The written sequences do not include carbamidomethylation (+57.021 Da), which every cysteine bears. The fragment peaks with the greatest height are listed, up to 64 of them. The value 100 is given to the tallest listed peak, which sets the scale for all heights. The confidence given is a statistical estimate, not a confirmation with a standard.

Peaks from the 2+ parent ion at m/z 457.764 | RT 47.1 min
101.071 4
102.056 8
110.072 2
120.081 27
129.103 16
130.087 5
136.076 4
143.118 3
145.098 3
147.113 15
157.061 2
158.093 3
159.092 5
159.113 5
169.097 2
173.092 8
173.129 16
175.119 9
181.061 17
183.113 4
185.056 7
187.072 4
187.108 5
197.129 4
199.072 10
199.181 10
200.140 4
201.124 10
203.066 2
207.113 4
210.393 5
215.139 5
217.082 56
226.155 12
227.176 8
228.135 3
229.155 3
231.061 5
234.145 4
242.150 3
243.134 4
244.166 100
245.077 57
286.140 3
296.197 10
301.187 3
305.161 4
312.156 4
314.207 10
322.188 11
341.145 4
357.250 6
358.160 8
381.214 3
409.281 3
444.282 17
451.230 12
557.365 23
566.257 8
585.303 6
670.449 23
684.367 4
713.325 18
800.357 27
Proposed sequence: DELLSIPK
Probability: 0.99
Monoisotopic mass: 913.5120 Da
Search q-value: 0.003
Protein: phosphoenolpyruvate carboxykinase (GTP) (LOC116303070, A0A6P8IMW7)
Location: 596-603
Specificity: one end was not made by the enzyme
Residues whose order the peaks leave open: D1-E2
Assigned peaks:
101.071 4 unassigned
102.056 8 E immonium
110.072 2 unassigned
120.081 27 unassigned
129.103 16 y1-H2O
130.087 5 y1-NH3
136.076 4 unassigned
143.118 3 unassigned
145.098 3 unassigned
147.113 15 y1
157.061 2 unassigned
158.093 3 unassigned
159.092 5 unassigned
159.113 5 unassigned
169.097 2 unassigned
173.092 8 unassigned
173.129 16 int LS-CO
175.119 9 unassigned
181.061 17 unassigned
183.113 4 int LS-H2O
185.056 7 unassigned
187.072 4 unassigned
187.108 5 unassigned
197.129 4 unassigned
199.072 10 unassigned
199.181 10 int LL-CO
200.140 4 unassigned
201.124 10 int LS
203.066 2 unassigned
207.113 4 unassigned
210.393 5 unassigned
215.139 5 int EL-CO
217.082 56 a2
226.155 12 y2-H2O
227.176 8 int LL
228.135 3 unassigned
229.155 3 unassigned
231.061 5 unassigned
234.145 4 unassigned
242.150 3 unassigned
243.134 4 int EL
244.166 100 y2
245.077 57 b2
286.140 3 unassigned
296.197 10 int LLS-H2O
301.187 3 unassigned
305.161 4 unassigned
312.156 4 unassigned
314.207 10 int LLS
322.188 11 unassigned
341.145 4 unassigned
357.250 6 y3
358.160 8 b3
381.214 3 unassigned
409.281 3 unassigned
444.282 17 y4
451.230 12 unassigned
557.365 23 y5
566.257 8 unassigned
585.303 6 unassigned
670.449 23 y6
684.367 4 unassigned
713.325 18 unassigned
800.357 27 unassigned

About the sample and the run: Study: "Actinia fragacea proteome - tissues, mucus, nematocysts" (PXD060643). Source species: Actinia fragacea. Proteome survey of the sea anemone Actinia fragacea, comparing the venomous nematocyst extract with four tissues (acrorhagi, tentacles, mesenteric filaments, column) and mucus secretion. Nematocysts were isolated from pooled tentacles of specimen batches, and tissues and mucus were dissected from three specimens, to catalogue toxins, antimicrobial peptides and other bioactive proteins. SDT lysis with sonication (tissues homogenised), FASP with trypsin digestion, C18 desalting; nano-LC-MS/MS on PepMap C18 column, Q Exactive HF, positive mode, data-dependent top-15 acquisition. Conditions of this sample: extract: SDT buffer protein extract, trypsin digest. Digestion enzyme: trypsin. Instrument: Q Exactive HF, HCD.